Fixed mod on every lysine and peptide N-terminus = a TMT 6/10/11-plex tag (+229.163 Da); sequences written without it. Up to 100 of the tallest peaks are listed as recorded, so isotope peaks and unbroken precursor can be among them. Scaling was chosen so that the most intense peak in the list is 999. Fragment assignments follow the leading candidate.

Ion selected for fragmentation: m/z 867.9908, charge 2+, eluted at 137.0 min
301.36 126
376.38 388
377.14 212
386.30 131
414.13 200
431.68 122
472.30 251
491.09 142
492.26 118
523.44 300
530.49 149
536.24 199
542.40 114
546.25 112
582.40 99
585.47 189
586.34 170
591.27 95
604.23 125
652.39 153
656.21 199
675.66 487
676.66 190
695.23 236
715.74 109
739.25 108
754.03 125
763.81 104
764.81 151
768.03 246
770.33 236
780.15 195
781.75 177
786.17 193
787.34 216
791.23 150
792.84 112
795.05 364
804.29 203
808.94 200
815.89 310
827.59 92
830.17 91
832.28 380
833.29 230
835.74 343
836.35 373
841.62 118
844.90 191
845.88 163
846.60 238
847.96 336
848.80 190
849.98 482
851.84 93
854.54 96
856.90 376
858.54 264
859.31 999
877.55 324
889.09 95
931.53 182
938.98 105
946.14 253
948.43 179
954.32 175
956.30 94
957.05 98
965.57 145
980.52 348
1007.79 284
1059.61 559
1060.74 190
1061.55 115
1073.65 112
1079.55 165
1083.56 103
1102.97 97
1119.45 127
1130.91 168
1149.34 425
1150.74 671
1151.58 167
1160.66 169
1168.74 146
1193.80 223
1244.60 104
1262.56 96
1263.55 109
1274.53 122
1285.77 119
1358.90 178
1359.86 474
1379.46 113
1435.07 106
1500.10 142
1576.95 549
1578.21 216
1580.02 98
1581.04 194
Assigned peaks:
- 376.38: y1
- 523.44: y2
- 652.39: y3
- 965.57: y6
- 1079.55: y7
- 1193.80: y8
- 301.36: b1
- 542.40: b3
- 770.33: b5
- 841.62: b6
- 1083.56: b8
- 1359.86: b10
- 386.30: a2
- 859.31: prec-H2O²⁺
Leading candidate: ALQNNAIEEFK
Probability correct: 0.99
Molecular formula: C72[13C]8H129N17[15N]2O23
Monoisotopic mass: 1733.9718 Da
Intensity explained: 17%
Cleavages seen: 8 of 10
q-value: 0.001
Neutral mass: 1733.967 Da
Stretches of unproven order: L2-Q3, I7-E8

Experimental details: Digestion was done with trypsin. Acquisition: CID on Orbitrap Fusion Lumos. MS2 resolution: low (0.5 m/z tolerance).